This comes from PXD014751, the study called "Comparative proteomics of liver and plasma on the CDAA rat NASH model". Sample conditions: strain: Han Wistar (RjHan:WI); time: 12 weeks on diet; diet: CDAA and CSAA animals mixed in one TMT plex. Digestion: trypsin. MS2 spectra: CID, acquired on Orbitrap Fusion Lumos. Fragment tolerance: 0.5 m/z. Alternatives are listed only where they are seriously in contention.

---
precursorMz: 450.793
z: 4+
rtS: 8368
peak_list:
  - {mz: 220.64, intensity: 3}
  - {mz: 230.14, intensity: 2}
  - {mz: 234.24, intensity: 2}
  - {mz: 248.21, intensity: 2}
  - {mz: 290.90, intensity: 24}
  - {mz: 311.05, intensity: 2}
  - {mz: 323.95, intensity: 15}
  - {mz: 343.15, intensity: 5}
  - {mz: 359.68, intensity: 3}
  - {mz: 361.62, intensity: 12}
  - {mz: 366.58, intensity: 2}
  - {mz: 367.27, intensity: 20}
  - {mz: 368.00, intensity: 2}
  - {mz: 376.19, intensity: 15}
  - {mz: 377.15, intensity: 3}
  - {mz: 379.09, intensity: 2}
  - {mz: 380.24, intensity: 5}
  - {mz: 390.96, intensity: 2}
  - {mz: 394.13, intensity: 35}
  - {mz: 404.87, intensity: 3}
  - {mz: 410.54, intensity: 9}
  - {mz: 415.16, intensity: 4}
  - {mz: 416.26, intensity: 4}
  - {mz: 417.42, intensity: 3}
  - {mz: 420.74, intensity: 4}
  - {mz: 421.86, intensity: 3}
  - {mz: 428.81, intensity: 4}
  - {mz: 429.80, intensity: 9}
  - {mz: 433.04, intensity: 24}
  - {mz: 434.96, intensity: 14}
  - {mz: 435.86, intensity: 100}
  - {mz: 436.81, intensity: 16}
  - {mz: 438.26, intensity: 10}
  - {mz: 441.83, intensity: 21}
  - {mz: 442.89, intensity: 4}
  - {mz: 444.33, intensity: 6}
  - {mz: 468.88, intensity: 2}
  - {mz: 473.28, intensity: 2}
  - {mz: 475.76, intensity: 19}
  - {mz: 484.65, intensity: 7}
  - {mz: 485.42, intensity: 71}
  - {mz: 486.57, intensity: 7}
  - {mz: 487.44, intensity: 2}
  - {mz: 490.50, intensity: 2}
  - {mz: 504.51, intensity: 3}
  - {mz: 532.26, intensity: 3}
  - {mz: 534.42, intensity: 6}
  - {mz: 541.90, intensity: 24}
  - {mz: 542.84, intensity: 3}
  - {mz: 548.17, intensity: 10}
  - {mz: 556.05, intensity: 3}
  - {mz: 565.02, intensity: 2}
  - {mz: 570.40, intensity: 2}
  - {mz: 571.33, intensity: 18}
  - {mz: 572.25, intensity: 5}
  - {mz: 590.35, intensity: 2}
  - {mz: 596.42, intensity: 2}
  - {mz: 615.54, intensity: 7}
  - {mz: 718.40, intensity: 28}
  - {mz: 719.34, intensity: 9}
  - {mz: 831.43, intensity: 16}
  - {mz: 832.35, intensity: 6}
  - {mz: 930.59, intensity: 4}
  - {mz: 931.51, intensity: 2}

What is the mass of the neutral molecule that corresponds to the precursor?
1799.143 Da, the result of (m/z minus 1.00728) times 4.

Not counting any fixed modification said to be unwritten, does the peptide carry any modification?
Yes. Reportable: a TMT 6/10/11-plex tag on the N-terminus, a TMT 6/10/11-plex tag on K8 and a TMT 6/10/11-plex tag on K9.

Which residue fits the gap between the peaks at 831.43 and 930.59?
The gap amounts to 99.16; the matching residue is valine (V) at residue mass 99.07.

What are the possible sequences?
1. [TMT6plex]-IPMFIVHK[TMT6plex]K[TMT6plex] [99%]

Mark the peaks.
376.19 is y1; 367.27 is y2^2+; 435.86 is y3^2+; 485.42 is y4^2+; 323.95 is y4^3+; 541.90 is y5^2+; 361.62 is y5^3+; 615.54 is y6^2+; 343.15 is b1; 571.33 is b3; 718.40 is b4; 359.68 is b4^2+; 831.43 is b5; 416.26 is b5^2+; 930.59 is b6; 534.42 is b7^2+; 475.76 is b8^3+; 377.15 is y1 isotope; 572.25 is b3 isotope; 719.34 is b4 isotope; 832.35 is b5 isotope; 931.51 is b6 isotope

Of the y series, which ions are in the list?
y1, y2, y3, y4, y5 and y6.

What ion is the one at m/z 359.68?
The peak at m/z 359.68 is b4^2+: the first 4 residues (IPMF), charge 2+.